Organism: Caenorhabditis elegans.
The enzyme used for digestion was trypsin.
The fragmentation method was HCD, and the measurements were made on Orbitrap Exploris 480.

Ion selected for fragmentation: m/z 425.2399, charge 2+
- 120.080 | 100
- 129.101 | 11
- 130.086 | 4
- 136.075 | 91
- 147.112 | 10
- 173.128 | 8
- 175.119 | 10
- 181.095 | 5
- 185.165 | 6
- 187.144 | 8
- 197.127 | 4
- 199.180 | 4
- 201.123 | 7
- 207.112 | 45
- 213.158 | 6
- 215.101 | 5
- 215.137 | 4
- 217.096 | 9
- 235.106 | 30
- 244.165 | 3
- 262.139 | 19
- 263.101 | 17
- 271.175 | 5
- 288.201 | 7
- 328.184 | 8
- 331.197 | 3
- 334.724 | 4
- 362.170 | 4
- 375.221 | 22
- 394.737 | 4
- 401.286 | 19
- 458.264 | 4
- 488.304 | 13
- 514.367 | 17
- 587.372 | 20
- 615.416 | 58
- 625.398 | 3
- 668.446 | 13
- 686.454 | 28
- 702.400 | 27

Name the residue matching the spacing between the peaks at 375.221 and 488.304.
Subtraction gives 113.083, which matches the residue mass of leucine or isoleucine (L/I) (113.084).

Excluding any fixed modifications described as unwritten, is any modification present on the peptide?
No, nothing to report.

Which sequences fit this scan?
  FDVILDK (prob. 99%)

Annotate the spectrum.
  120.08 Imm-F
  129.10 y1-H2O
  130.09 y1-NH3
  147.11 y1
  235.11 a2
  262.14 y2
  263.10 b2
  328.18 int DVI
  362.17 b3
  375.22 y3
  488.30 y4
  587.37 y5
  702.40 y6